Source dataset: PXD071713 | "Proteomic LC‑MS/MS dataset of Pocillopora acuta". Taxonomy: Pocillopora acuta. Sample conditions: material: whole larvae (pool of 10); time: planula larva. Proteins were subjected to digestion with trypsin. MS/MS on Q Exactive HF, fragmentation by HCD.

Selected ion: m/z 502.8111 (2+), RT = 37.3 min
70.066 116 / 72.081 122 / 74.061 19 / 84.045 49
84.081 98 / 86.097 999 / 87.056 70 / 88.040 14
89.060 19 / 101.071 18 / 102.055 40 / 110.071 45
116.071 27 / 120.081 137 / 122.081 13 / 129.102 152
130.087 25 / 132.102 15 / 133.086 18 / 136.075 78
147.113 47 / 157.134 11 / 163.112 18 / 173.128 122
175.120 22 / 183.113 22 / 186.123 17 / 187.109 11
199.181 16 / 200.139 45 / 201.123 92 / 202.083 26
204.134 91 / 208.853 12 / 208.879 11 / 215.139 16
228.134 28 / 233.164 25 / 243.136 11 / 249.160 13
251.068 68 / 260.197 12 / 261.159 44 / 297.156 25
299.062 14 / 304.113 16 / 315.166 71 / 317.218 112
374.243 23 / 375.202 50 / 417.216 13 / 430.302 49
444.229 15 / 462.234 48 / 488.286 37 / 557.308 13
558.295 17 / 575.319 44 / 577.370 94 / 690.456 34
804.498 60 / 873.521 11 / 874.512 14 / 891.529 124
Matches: {"ISNIFIIGK": "99%"}
Elemental formula: C48H81N11O12
Calculated mass: 1003.6066 Da
Precursor error: +1.0 ppm
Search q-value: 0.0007
Peak labels:
m/z 84.08: imm K-NH3
m/z 86.10: imm L/I
m/z 87.06: imm N
m/z 120.08: imm F
m/z 129.10: y1-H2O
m/z 130.09: y1-NH3
m/z 147.11: y1
m/z 173.13: a2
m/z 183.11: b2-H2O
m/z 186.12: y2-H2O
m/z 187.11: y2-NH3
m/z 200.14: int(NI-CO)
m/z 201.12: b2
m/z 202.08: int(SN)
m/z 204.13: y2
m/z 228.13: int(NI)
m/z 233.16: int(IF-CO)
m/z 261.16: int(IF)
m/z 297.16: b3-H2O
m/z 315.17: b3
m/z 317.22: y3
m/z 374.24: int(IFI)
m/z 375.20: int(NIF)
m/z 430.30: y4
m/z 462.23: int(SNIF)
m/z 488.29: int(NIFI)
m/z 557.31: b5-H2O
m/z 558.30: b5-NH3
m/z 575.32: b5
m/z 577.37: y5
m/z 690.46: y6
m/z 804.50: y7
m/z 873.52: y8-H2O
m/z 891.53: y8